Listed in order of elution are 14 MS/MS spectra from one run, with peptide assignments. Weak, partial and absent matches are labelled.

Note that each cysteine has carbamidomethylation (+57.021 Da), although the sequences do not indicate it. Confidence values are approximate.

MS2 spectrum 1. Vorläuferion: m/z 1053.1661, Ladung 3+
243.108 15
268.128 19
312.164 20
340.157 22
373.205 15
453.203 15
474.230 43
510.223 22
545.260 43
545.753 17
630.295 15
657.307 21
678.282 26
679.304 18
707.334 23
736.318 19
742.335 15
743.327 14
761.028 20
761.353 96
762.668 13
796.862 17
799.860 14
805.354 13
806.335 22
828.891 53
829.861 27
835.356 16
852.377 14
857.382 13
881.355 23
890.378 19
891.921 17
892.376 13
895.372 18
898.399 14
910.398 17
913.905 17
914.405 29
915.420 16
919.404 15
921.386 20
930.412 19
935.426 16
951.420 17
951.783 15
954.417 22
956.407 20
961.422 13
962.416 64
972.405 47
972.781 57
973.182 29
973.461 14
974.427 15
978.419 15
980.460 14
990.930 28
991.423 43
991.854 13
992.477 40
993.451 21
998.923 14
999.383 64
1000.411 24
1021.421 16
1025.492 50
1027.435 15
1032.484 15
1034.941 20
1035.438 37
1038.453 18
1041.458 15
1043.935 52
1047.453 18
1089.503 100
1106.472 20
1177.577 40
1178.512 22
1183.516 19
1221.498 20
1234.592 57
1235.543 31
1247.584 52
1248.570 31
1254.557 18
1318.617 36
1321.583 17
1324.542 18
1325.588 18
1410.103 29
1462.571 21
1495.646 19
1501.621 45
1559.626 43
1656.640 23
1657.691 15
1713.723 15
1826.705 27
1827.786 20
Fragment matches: 474.23 = y(4)+; 678.28 = y(6)+ +GM[Oxidation]; 806.34 = y(7)+ +Q; 1089.50 = y(10)+ +P[Oxidation]GL; 545.26 = y(10)++; 1247.58 = y(12)+ +GT; 1318.62 = y(13)+ +A; 828.89 = y(17)++; 857.38 = y(18)++ +G; 913.91 = y(19)++ +P[Oxidation]; 243.11 = b(4)+; 340.16 = b(5)+ +P; 453.20 = b(6)+ +P[Oxidation]; 510.22 = b(7)+ +G; 736.32 = b(9)+ +PE; 1177.58 = b(15)+; 1234.59 = b(16)+ +G; 1025.49 = y(10)-CH4SO+; 961.42 = b(12)-NH3+; 657.31 = b(17)-H2O++; 742.34 = b(19)-H2O++; 312.16 = a(5)+; 268.13 = internal GPP[Oxidation]; 914.41 = y(19)++ isotope
Assignment: GGAGPP[Oxidation]GPEGGKGAAGPP[Oxidation]GPP[Oxidation]GAAGTP[Oxidation]GLQGM[Oxidation]P[Oxidation]GER [0.35]

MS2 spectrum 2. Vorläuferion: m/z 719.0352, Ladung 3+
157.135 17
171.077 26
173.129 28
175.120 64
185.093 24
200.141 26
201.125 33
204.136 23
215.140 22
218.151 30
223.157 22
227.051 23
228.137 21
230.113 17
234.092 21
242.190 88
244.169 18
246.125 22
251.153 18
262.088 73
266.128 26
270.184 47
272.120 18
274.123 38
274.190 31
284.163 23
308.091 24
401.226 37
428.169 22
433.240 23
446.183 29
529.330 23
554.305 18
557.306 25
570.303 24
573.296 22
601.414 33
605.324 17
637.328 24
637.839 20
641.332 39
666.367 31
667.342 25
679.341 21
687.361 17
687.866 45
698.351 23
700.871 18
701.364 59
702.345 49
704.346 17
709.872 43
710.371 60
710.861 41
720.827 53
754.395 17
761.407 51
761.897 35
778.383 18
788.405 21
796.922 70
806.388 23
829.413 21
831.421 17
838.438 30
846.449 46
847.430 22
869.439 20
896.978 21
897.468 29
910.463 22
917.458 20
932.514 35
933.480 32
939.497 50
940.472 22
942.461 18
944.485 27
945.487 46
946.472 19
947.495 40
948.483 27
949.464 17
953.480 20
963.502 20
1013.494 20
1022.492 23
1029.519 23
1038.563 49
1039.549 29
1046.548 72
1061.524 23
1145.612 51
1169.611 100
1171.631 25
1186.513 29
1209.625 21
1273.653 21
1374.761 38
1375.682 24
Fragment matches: 218.15 = y(2)+ +AK; 601.41 = y(6)+; 932.51 = y(9)+ +SED; 1046.55 = y(10)+ +N; 1145.61 = y(11)+ +V; 1273.65 = y(12)+ +Q; 637.33 = y(12)++; 687.87 = y(13)++ +T; 761.41 = y(14)++ +F; 796.92 = y(15)++ +A; 846.45 = y(16)++ +V; 896.98 = y(17)++ +T; 947.50 = y(18)++ +T; 262.09 = b(2)+ +TC; 200.14 = y(2)-H2O+; 201.13 = y(2)-NH3+; 1029.52 = y(10)-NH3+; 679.34 = y(13)-NH3++; 788.41 = y(15)-NH3++; 234.09 = a(2)+
Assignment: TCTTVAFTQVNSEDK[Methyl]GALAK [0.75]

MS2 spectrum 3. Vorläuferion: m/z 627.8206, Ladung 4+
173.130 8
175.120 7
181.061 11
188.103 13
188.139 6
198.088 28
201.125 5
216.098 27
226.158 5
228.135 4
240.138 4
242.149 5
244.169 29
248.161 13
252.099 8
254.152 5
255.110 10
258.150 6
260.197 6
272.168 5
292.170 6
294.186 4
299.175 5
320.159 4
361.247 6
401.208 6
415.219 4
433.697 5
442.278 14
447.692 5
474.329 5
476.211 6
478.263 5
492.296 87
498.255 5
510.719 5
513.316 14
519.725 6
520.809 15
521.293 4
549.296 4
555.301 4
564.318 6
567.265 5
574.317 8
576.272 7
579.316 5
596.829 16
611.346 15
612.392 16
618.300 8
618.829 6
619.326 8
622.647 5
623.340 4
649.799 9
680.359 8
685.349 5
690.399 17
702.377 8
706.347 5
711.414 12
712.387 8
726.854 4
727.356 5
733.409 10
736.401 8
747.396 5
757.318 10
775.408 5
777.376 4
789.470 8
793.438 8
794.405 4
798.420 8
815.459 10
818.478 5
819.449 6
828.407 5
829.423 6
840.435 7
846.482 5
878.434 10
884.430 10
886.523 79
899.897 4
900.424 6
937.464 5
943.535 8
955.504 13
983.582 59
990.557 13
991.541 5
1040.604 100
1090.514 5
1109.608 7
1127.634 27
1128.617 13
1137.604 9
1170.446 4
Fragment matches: none made
Assignment: no reliable match

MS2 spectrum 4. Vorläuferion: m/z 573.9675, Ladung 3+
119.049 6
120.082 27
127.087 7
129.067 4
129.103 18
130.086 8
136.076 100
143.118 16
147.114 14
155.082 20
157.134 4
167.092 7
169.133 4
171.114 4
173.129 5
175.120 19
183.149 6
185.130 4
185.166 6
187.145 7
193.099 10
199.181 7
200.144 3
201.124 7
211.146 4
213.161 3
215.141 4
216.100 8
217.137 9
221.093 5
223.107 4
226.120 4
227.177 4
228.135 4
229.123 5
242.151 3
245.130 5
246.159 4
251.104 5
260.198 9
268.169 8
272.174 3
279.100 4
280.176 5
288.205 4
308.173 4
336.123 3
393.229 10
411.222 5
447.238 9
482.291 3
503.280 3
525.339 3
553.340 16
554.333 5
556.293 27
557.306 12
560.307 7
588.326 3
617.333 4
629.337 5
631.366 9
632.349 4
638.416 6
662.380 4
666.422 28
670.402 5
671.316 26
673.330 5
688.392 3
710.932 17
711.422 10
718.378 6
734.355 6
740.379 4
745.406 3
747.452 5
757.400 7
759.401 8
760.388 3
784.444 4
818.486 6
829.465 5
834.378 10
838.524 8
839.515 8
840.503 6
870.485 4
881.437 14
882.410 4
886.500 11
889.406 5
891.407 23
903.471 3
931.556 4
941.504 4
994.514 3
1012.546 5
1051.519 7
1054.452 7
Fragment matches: 175.12 = y(1)+ +R; 246.16 = y(2)+ +A; 393.23 = y(3)+ +F; 556.29 = y(4)+ +Y; 671.32 = y(5)+ +D; 834.38 = y(6)+ +Y; 891.41 = y(7)+ +G; 1054.45 = y(8)+ +Y; 482.29 = b(4)+; 553.34 = b(5)+ +A; 666.42 = b(6)+ +L; 886.50 = b(8)+ +YG; 268.17 = b(5)-H2O++; 525.34 = a(5)+; 336.12 = internal GYD; 120.08 = imm. F; 136.08 = imm. Y
Assignment: K[Methyl]PLEALYGYDYFAR [0.65]; else KPLE[Methyl]ALYGYDYFAR [0.20]
Too few site-determining ions to place the modification firmly.
Protein match: Serine hydrolase BPHL (BPHL, Q86WA6)

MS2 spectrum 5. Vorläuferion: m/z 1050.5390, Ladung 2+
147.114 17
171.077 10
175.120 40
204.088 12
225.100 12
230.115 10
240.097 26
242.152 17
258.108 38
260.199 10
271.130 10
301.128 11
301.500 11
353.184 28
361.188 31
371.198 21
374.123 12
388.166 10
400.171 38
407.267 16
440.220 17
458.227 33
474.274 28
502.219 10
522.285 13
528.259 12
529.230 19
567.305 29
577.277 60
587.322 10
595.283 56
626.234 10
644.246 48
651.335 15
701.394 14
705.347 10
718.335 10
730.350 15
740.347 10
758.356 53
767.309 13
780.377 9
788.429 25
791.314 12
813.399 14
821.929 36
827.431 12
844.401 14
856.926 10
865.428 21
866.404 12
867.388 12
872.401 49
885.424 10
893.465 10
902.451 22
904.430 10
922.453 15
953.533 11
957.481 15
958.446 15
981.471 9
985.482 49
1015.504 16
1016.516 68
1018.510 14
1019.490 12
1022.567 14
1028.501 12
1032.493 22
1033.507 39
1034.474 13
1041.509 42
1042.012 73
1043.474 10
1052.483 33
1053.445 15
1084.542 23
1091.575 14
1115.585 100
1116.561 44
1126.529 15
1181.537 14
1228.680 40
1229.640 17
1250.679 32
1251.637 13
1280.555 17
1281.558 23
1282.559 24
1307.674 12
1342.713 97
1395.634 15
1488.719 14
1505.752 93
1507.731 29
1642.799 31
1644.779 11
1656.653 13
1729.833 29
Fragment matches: 175.12 = y(1)+ +R; 361.19 = y(3)+ +GE; 474.27 = y(4)+ +L; 701.39 = y(6)+ +NI; 788.43 = y(7)+ +S; 902.45 = y(8)+ +N; 1016.52 = y(9)+ +N; 1115.59 = y(10)+ +V; 1228.68 = y(11)+ +I; 1342.71 = y(12)+ +N; 1505.75 = y(13)+ +Y; 1642.80 = y(14)+ +H; 821.93 = y(14)++; 1729.83 = y(15)+ +S; 865.43 = y(15)++; 258.11 = b(3)+ +[Formyl]-GAT; 371.20 = b(4)+ +L; 458.23 = b(5)+ +S; 595.28 = b(6)+ +H; 758.36 = b(7)+ +Y; 872.40 = b(8)+ +N; 985.48 = b(9)+ +I; 1084.54 = b(10)+ +V; 1488.72 = y(13)-NH3+; 813.40 = y(14)-NH3++; 856.93 = y(15)-NH3++; 240.10 = b(3)-H2O+; 353.18 = b(4)-H2O+; 440.22 = b(5)-H2O+; 577.28 = b(6)-H2O+; 740.35 = b(7)-H2O+; 1181.54 = b(11)-NH3+; 230.12 = a(3)+; 730.35 = a(7)+; 844.40 = a(8)+; 957.48 = a(9)+; 1041.51 = p-H2O++; 1042.01 = p-NH3++; 225.10 = internal SH; 301.13 = internal HY; 388.17 = internal SHY; 528.26 = internal HYNI
Assignment: [Formyl]-GATLSHYNIVNNSNILGER [0.85]
PTMs: formylation on the N-terminus
Elemental formula: C89H142N28O31
Protein match: Medium-chain acyl-CoA ligase ACSF2, mitochondrial (ACSF2, Q96CM8)

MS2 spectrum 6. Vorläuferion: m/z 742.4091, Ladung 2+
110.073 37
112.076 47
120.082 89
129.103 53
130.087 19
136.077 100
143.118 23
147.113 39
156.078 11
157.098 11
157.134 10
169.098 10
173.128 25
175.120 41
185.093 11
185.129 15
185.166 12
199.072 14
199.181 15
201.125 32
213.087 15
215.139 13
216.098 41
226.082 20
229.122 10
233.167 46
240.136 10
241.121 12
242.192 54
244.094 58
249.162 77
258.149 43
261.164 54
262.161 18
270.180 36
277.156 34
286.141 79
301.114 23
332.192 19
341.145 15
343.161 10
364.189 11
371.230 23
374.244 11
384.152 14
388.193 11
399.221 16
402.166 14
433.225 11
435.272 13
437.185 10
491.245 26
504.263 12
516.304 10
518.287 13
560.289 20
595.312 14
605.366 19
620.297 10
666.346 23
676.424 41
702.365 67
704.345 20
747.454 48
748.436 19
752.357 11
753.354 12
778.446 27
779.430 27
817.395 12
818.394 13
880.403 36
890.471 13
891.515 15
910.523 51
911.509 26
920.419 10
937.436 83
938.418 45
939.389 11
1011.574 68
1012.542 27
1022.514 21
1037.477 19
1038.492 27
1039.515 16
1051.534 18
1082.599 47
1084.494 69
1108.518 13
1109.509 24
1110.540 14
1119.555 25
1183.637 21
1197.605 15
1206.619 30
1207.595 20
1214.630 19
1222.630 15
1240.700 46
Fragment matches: 147.11 = y(1)+ +K; 332.19 = y(3)+ +GQ; 778.45 = y(7)+; 891.52 = y(8)+ +I; 1214.63 = y(10)+ +YC; 270.18 = b(2)+ +K[Formyl]L; 1039.52 = b(8)+; 130.09 = y(1)-NH3+; 258.15 = y(2)-NH3+; 1197.61 = y(10)-NH3+; 1022.51 = b(8)-NH3+; 129.10 = a(1)+; 136.08 = imm. Y
Assignment: K[Formyl]LYCIYVAIGQK [0.40]

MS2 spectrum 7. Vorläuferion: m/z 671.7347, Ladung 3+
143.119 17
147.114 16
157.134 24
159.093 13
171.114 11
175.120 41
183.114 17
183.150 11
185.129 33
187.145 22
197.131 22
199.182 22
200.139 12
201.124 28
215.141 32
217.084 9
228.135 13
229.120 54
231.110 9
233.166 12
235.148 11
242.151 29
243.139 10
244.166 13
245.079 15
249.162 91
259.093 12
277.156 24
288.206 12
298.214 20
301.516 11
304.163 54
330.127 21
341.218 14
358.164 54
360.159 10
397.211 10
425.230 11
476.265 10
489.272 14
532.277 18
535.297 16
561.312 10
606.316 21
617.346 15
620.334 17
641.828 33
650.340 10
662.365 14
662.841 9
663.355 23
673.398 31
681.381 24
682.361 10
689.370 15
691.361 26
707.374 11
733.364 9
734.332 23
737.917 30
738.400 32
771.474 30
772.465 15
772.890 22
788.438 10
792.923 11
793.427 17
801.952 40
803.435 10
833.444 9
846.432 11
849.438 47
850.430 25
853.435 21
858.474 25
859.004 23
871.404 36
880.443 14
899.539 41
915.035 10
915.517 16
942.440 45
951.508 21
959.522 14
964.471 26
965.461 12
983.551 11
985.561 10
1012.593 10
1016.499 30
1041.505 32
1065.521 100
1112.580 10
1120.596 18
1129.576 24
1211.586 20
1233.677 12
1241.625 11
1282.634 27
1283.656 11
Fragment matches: 175.12 = y(1)+ +R; 489.27 = y(4)+ +NVT; 833.44 = y(7)+ +K[Methyl]SD; 1120.60 = y(10)+ +SSI; 1233.68 = y(11)+ +I; 617.35 = y(11)++; 681.38 = y(12)++ +Q; 737.92 = y(13)++ +L; 801.95 = y(14)++ +Q; 858.47 = y(15)++ +I; 915.04 = y(16)++ +L; 185.13 = b(2)+ +LA; 298.21 = b(3)+ +L; 793.43 = y(14)-NH3++; 157.13 = a(2)+
Assignment: LALIQLQISSIK[Methyl]SDNVTR [0.70]; else LALIQLQISSIKSD[Methyl]NVTR [0.20]
Too few site-determining ions to place the modification firmly.
Protein match: Omega-amidase NIT2 (NIT2, Q9NQR4)

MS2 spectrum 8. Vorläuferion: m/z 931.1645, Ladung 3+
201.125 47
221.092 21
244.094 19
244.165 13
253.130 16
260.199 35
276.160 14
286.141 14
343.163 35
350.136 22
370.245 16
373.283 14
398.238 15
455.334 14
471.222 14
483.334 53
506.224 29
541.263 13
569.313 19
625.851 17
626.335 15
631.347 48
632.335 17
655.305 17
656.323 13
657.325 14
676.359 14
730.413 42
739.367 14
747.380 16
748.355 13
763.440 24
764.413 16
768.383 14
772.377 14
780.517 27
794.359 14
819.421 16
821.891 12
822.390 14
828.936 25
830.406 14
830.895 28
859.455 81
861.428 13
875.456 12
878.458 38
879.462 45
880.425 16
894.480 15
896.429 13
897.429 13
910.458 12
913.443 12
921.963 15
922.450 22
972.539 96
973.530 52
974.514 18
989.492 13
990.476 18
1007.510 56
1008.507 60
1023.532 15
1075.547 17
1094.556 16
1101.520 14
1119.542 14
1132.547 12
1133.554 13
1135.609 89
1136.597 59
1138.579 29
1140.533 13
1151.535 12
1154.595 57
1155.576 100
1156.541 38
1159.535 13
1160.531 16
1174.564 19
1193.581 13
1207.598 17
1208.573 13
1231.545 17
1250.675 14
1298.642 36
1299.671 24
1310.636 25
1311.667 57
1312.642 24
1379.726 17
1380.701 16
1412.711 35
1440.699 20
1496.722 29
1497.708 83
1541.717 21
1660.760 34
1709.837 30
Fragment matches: 276.16 = y(2)+ +EK; 631.35 = y(5)+ +NQL; 730.41 = y(6)+ +V; 859.46 = y(7)+ +E; 972.54 = y(8)+ +L; 1135.61 = y(9)+ +Y; 1298.64 = y(10)+ +Y; 1412.71 = y(11)+ +N; 370.25 = b(3)+ +LK[Methyl]N; 483.33 = b(4)+ +I; 569.31 = b(10)++; 625.85 = b(11)++ +L; 1379.73 = b(12)+ +E; 828.94 = b(14)++ +NY; 910.46 = b(15)++ +Y; 819.42 = y(13)-NH3++; 1193.58 = b(20)-NH3++; 455.33 = a(4)+; 343.16 = internal VNE; 471.22 = internal NENL; 541.26 = internal PTVNE; 655.31 = internal PTVNEN
Assignment: LK[Methyl]NIPTVNENLENYYLEVNQLEK [0.85]
PTMs: methylation on K2
Elemental formula: C125H199N31O41
Protein match: Lumican (LUM, P51884)

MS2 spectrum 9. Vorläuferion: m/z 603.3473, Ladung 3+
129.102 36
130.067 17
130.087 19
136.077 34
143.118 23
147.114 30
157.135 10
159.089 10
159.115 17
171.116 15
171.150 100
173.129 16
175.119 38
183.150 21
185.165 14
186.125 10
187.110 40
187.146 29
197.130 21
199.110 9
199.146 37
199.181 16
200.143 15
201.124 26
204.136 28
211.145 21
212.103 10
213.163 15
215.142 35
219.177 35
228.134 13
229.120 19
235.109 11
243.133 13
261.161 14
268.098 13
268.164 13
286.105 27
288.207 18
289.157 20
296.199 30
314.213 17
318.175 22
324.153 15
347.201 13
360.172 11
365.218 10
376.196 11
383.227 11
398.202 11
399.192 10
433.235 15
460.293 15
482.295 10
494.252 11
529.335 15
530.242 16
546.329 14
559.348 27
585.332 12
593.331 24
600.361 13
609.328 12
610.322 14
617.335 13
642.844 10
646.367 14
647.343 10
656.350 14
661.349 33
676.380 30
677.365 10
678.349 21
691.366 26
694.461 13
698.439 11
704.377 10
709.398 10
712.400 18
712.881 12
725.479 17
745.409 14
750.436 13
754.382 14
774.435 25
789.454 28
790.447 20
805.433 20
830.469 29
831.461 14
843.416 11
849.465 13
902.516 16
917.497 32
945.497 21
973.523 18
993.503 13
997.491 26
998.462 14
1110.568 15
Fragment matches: none made
Assignment: unidentified

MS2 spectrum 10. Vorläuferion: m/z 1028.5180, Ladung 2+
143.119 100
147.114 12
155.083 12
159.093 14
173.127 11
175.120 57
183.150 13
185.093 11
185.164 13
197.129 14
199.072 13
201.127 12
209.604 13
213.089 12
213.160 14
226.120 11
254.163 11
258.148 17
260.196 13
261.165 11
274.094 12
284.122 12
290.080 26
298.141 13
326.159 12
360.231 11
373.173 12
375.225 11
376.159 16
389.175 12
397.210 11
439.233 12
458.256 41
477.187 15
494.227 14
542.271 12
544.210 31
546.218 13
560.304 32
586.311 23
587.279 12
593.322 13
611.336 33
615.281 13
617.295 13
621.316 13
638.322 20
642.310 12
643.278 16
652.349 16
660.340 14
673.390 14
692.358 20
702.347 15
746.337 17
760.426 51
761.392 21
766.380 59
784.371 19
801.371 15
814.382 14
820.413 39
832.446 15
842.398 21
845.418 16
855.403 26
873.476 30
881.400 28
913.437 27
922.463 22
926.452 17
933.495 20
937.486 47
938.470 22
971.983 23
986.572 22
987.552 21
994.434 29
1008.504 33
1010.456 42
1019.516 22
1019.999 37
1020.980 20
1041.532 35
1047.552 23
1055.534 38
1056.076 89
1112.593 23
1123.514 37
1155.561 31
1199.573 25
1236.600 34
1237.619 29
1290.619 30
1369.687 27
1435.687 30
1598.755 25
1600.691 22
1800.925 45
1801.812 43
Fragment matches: 175.12 = y(1)+ +R; 766.38 = y(6)+; 881.40 = y(7)+ +D; 1123.51 = y(9)+ +LE; 1236.60 = y(10)+ +L; 1435.69 = y(12)+ +AQ; 1598.76 = y(13)+ +Y; 971.98 = y(16)++ +K[Methyl]SD; 458.26 = b(4)+; 621.32 = b(5)+ +Y; 692.36 = b(6)+ +A; 820.41 = b(7)+ +Q; 933.50 = b(8)+ +L; 702.35 = b(12)-H2O++; 593.32 = a(5)+; 1019.52 = p-H2O++; 1020.00 = p-NH3++
Assignment: IK[Methyl]SDYAQLLEDMQNAFR [0.70]; else IKSD[Methyl]YAQLLEDMQNAFR [0.20]
Too few site-determining ions to place the modification firmly.
Protein match: V-type proton ATPase catalytic subunit A (ATP6V1A, P38606)

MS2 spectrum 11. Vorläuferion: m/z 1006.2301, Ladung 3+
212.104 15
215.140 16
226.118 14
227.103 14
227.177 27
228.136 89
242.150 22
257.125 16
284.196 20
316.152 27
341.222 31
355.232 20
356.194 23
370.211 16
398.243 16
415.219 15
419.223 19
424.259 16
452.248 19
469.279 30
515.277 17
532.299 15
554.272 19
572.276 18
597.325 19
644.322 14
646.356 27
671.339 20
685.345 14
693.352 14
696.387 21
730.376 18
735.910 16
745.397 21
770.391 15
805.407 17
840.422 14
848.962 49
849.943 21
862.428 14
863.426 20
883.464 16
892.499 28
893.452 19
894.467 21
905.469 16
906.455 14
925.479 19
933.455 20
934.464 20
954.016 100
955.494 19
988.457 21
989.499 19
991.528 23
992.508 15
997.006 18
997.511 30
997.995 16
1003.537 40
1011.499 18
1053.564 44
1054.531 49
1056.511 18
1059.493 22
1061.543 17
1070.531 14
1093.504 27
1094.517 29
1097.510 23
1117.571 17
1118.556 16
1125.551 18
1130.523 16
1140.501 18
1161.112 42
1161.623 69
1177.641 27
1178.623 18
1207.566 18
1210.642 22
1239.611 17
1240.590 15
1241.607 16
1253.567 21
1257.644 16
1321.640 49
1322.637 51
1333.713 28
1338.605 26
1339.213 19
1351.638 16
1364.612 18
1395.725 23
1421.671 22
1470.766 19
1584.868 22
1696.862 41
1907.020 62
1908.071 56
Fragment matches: none made
Assignment: none found

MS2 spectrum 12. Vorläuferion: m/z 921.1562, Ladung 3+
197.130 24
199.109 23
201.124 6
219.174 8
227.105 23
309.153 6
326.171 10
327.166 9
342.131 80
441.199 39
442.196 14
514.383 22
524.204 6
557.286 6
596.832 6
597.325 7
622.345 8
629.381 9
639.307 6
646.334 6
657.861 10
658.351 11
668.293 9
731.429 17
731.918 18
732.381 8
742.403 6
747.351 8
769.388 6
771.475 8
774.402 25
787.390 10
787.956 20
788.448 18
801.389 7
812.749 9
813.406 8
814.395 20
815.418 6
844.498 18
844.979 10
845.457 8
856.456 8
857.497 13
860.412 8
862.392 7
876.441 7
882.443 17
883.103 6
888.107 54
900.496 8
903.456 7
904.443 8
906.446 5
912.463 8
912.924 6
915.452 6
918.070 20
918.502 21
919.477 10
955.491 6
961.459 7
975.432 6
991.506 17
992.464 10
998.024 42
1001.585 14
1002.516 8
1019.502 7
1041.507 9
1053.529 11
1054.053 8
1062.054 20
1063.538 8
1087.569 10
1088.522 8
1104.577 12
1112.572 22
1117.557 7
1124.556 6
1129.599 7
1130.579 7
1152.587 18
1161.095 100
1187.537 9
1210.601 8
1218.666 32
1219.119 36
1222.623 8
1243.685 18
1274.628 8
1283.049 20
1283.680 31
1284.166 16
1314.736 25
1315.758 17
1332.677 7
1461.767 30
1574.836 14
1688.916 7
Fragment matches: 1001.59 = y(8)+; 1243.69 = y(10)+ +NQ; 622.35 = y(10)++; 1314.74 = y(11)+ +A; 657.86 = y(11)++; 787.96 = y(13)++ +LF; 844.50 = y(14)++ +L; 998.02 = y(16)++ +CF; 1062.05 = y(17)++ +Q; 1112.57 = y(18)++ +T; 197.13 = b(2)+ +VP; 326.17 = b(3)+ +E; 441.20 = b(4)+ +D; 639.31 = b(6)+ +PT; 1187.54 = b(10)+; 1124.56 = b(19)++; 1152.59 = y(19)-NH3++; 1274.63 = y(21)-NH3++; 915.45 = p-NH3+++; 309.15 = internal PTQ-H2O; 327.17 = internal PTQ; 342.13 = internal PED; 747.35 = internal PTQCFL
Assignment: VPEDPTQCFLLFANQTEK[Methyl]DIILR [0.50]; else VPEDPTQCFLLFANQTE[Methyl]KDIILR [0.20]; else VPEDPTQCFLLFANQTEKD[Methyl]IILR [0.15]
Too few site-determining ions to place the modification firmly.
Protein match: NADH-cytochrome b5 reductase 1 (CYB5R1, Q9UHQ9)

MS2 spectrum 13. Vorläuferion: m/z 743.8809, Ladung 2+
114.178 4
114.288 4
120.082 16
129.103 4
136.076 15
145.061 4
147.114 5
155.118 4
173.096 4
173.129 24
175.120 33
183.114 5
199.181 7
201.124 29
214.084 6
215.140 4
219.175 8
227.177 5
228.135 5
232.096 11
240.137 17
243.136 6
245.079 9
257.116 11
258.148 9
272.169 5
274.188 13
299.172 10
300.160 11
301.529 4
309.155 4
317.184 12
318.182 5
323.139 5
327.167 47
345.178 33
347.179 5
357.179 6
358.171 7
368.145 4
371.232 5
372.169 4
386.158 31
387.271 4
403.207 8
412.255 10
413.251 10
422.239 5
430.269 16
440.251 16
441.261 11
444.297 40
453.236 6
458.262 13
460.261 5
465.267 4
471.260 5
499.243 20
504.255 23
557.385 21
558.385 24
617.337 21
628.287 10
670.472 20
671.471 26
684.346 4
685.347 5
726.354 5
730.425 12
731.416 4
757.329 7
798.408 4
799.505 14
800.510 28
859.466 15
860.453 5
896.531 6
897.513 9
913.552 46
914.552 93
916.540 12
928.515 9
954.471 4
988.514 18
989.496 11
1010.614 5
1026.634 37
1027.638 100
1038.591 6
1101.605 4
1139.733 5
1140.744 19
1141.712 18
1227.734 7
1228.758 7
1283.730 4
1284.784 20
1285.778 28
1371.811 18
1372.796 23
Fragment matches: 175.12 = y(1)+ +R; 403.21 = y(3)+ +NN; 504.26 = y(4)+ +T; 617.34 = y(5)+ +L; 730.43 = y(6)+ +L; 859.47 = y(7)+ +E; 988.51 = y(8)+ +E; 1101.61 = y(9)+ +L; 257.12 = b(2)+ +[Formyl]-LD; 386.16 = b(3)+ +E; 499.24 = b(4)+ +L; 628.29 = b(5)+ +E; 757.33 = b(6)+ +E; 368.15 = b(3)-H2O+
Assignment: [Formyl]-LDELEELLTNNR [0.85]
PTMs: formylation on the N-terminus
Elemental formula: C62H103N17O25
Protein match: NADH dehydrogenase [ubiquinone] iron-sulfur protein 2, mitochondrial (NDUFS2, O75306)

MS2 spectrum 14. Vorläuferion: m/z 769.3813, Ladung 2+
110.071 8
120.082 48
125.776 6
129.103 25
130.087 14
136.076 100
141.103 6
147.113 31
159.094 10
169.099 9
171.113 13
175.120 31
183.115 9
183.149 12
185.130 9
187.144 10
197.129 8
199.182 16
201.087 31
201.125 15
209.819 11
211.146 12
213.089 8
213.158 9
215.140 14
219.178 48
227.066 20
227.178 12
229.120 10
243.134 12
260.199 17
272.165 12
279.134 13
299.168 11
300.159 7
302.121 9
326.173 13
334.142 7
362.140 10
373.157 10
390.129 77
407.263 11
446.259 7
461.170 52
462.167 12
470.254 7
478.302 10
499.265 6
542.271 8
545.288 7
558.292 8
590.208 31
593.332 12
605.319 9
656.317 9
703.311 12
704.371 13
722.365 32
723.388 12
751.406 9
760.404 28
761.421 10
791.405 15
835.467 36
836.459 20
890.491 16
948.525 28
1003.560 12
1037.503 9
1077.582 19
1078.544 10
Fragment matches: 147.11 = y(1)+ +K; 260.20 = y(2)+ +L; 407.26 = y(3)+ +F; 478.30 = y(4)+ +A; 593.33 = y(5)+ +D; 722.37 = y(6)+ +E; 835.47 = y(7)+ +L; 948.53 = y(8)+ +L; 1077.58 = y(9)+ +E; 227.07 = b(2)+ +EN[Ammonia-loss]; 390.13 = b(3)+ +Y; 461.17 = b(4)+ +A; 590.21 = b(5)+ +E; 129.10 = y(1)-H2O+; 130.09 = y(1)-NH3+; 704.37 = y(6)-H2O+; 362.14 = a(3)+; 199.18 = internal LL-CO; 201.09 = internal AE; 215.14 = internal EL-CO; 227.18 = internal LL; 243.13 = internal EL; 334.14 = internal DAF; 120.08 = imm. F; 136.08 = imm. Y
Assignment: EN[Ammonia-loss]YAELLEDAFLK [0.70]

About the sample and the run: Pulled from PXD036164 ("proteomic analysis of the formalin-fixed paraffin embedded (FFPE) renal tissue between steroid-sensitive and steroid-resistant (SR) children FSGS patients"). Source organism: Homo sapiens. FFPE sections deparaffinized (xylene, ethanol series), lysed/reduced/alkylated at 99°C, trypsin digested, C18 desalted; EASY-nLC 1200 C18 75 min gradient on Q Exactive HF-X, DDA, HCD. Sample conditions: material: kidney biopsy, formalin-fixed paraffin-embedded; clinical group: focal segmental glomerulosclerosis (children). Enzyme used for proteolysis: trypsin. The data were collected using HCD fragmentation.